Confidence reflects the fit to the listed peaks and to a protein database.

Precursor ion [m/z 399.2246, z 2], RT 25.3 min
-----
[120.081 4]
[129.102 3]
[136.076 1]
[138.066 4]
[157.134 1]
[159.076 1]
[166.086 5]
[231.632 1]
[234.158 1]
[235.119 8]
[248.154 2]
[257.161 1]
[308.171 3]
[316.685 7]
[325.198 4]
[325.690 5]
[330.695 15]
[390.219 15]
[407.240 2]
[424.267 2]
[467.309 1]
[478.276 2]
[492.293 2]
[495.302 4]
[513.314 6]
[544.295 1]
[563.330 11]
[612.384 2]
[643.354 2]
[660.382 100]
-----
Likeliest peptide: HPARVAF (99%)
Monoisotopic mass: 796.4344 Da; Mass error: +0.3 ppm; Matched intensity: 84%; Cleavages seen: 5 of 6; From protein: Large ribosomal subunit protein uL3 (RPL3, P39023); Protein positions: 258-264; Taxon: Homo sapiens; Precursor neutral mass: 796.435 Da; Residues whose order the peaks leave open: V5-A6
Assignments: 120.081 imm F; 166.086 y1; 231.632 b4²⁺; 235.119 b2; 308.171 b6-NH3²⁺; 316.685 b6²⁺; 325.198 PAR internal; 330.695 y6²⁺; 390.219 parent-H2O²⁺; 424.267 PARV internal; 492.293 y4; 495.302 PARVA internal; 544.295 b5-NH3; 563.330 y5; 643.354 y6-NH3; 660.382 y6

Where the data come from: Species sampled: Homo sapiens. Conditions of this sample: strain: HEK 293T; extract: chymotrypsin digest. Digestion: chymotrypsin. Instrument and fragmentation method: Q Exactive, HCD.